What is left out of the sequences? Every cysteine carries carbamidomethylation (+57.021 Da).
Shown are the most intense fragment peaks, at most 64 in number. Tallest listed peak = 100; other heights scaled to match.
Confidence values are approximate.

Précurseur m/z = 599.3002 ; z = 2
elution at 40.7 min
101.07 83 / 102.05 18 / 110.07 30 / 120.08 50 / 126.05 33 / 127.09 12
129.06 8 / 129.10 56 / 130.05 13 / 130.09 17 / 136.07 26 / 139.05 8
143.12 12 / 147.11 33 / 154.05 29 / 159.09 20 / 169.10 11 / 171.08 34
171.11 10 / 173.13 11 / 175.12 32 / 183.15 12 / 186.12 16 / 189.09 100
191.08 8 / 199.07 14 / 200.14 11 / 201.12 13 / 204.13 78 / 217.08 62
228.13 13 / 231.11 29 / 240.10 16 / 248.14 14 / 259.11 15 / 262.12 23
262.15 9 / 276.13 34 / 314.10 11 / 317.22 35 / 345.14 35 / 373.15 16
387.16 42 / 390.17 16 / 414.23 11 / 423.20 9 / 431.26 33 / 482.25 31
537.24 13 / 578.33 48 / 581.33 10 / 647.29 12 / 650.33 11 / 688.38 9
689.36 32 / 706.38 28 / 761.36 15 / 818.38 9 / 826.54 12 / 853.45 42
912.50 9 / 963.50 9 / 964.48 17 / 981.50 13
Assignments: 147.11 [y1]; 204.13 [y2]; 317.22 [y3]; 431.26 [y4]; 578.33 [y5]; 706.38 [y6]; 853.45 [y7]; 217.08 [b2]; 345.14 [b3]; 129.10 [y1-H2O]; 130.09 [y1-NH3]; 186.12 [y2-H2O]; 414.23 [y4-NH3]; 689.36 [y6-NH3]; 964.48 [y8-NH3]; 199.07 [b2-H2O]; 189.09 [a2]; 143.12 [int. IG-CO]; 171.11 [int. IG]; 200.14 [int. NI-CO]; 228.13 [int. NI]; 248.14 [int. QF-CO]; 262.12 [int. FN]; 276.13 [int. QF]; 390.17 [int. QFN]; 423.20 [int. FQF]; 537.24 [int. FQFN]; 101.07 [immonium Q]; 102.05 [immonium E]; 120.08 [immonium F]
Candidates, best first:
1. SEQFQFNIGK | 99%
Modified residues: none
Elemental formula: C54H80N14O17
Calculated monoisotopic mass: 1196.5826 Da
Error: +2.7 ppm
Matched intensity: 63%
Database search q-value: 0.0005
Neutral mass: 1196.586 Da
Stretches of unproven order: S1-E2

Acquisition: Proteins were proteolysed with trypsin. The mass spectrometer used for acquisition was Q Exactive HF-X.